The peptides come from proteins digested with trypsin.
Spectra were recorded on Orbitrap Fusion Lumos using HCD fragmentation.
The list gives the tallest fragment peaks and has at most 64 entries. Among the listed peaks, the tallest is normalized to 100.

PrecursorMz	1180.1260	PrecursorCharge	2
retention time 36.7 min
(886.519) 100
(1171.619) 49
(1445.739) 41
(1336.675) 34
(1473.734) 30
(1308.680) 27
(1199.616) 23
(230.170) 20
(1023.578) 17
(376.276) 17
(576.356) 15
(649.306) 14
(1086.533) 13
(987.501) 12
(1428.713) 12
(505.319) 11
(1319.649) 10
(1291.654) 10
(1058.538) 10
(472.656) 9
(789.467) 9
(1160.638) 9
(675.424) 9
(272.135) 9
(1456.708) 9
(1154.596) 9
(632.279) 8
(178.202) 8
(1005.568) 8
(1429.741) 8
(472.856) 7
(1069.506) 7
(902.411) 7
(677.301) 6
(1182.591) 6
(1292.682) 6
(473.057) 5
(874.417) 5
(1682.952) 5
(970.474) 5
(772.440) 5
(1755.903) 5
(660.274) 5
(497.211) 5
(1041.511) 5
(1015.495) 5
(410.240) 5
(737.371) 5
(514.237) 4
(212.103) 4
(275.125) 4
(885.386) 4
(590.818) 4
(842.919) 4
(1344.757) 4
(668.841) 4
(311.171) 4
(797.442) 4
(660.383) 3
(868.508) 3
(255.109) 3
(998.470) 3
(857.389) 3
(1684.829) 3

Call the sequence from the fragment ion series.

The neutral mass of the precursor (m/z 1180.1260, 2+) is 2358.237 Da.

y ions in order from the C-terminus, measured from water plus a proton (19.018):
y1 376.276: +357.258 = K(+229.16)
y2 505.319: +129.043 = E
y3 576.356: +71.037 = A
y4 675.424: +99.068 = V
y5 789.467: +114.043 = N
y6 886.519: +97.052 = P
y7 1023.578: +137.059 = H
y8 1160.638: +137.060 = H
y10 1344.757: +184.119 = a gap that could be A + L/I
y? 1682.952: +338.195 = a gap of unknown composition
The gap from the last y ion to the whole peptide (MH+) is 676.29, which corresponds to a gap of unknown composition

From the N-terminus, the b series, with one proton (1.007) as its origin:
b2 272.135: +271.128 = a gap that could be D + R
b4 514.237: +242.102 = a gap that could be N + Q
b5 677.301: +163.064 = Y
b? 902.411: +225.110 = a gap that could be P + Q
b? 1015.495: +113.084 = L/I
b? 1086.533: +71.038 = A
b? 1199.616: +113.083 = L/I
b? 1336.675: +137.059 = H
b? 1473.734: +137.059 = H
b? 1684.829: +211.095 = a gap that could be N + P

These singly charged ions give only part of the sequence: (271.128 Da)(242.102 Da)Y(225.110 Da)LALHHPNVAEK(tmt). I and L are not distinguished.

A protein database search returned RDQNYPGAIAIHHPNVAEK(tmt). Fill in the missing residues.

The gap of 271.128 is RD, calculated 271.128.
The gap of 242.102 is QN, calculated 242.102.
The gap of 225.110 is PGA, calculated 225.111.
The peptide's calculated mass is 2358.240 Da.

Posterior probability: 0.99
Peak annotations: 212.103 internal PN | 230.170 whole tag | 255.109 b2-NH3 | 272.135 b2 | 275.125 internal HH | 311.171 internal PNV | 376.276 y1 | 410.240 internal PGAIA | 497.211 b4-NH3 | 505.319 y2 | 514.237 b4 | 576.356 y3 | 649.306 a5 | 660.274 b5-NH3 | 668.841 b12²⁺ | 675.424 y4 | 677.301 b5 | 737.371 b13²⁺ | 772.440 y5-NH3 | 789.467 y5 | 842.919 b15²⁺ | 868.508 y6-H2O | 874.417 a8 | 885.386 b8-NH3 | 886.519 y6 | 902.411 b8 | 987.501 a9 | 998.470 b9-NH3 | 1005.568 y7-H2O | 1015.495 b9 | 1023.578 y7 | 1058.538 a10 | 1069.506 b10-NH3 | 1086.533 b10 | 1160.638 y8 | 1171.619 prec-NH3²⁺ | 1182.591 b11-NH3 | 1199.616 b11 | 1308.680 a12 | 1319.649 b12-NH3 | 1336.675 b12 | 1344.757 y10 | 1445.739 a13 | 1456.708 b13-NH3 | 1473.734 b13 | 1682.952 y14 | 1684.829 b15